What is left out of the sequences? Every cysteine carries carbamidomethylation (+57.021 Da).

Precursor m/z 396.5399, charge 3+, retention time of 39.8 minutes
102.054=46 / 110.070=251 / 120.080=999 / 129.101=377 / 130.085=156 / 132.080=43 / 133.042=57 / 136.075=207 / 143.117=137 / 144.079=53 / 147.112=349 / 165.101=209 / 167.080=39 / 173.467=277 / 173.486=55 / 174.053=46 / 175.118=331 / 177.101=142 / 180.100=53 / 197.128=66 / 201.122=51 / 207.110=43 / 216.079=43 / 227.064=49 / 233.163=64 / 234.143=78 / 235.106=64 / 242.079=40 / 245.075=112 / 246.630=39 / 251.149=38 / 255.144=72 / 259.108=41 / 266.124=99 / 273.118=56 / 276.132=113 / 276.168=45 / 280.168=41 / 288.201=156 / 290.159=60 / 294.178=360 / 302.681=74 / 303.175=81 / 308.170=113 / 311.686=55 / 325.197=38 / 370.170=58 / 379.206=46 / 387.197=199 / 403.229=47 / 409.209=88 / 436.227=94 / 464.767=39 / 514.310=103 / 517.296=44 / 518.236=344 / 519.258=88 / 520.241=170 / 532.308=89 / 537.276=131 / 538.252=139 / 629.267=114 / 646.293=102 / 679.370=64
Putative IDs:
#1 GLHQTIEDFK 99%
Mass error: -0.3 ppm | Matched intensity: 46% | Backbone bonds with an ion: 7 of 9 | Measured neutral mass: 1186.598 Da | Residues whose order the peaks leave open: G1-H3
Assignments: 120.080: immonium F; 129.101: y1-H2O; 294.178: y2; 147.112: y1; 110.070: immonium H; 520.241: b5-NH3; 130.085: y1-NH3; 538.252: y4; 143.117: a2; 537.276: b5; 308.170: b3; 436.227: b4; 519.258: b5-H2O; 409.209: y3; 290.159: b3-H2O; 379.206: internal-LHQ; 102.054: immonium E; 276.168: y2-H2O

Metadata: Taxon: Labeo rohita. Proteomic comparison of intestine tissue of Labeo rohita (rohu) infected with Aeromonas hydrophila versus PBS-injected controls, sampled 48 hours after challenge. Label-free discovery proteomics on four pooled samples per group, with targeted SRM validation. Sample details: material: intestine tissue; treatment: vehicle (PBS injection); time: 48 hours post infection. Protease for the digest: trypsin. Instrument: Orbitrap Fusion, HCD.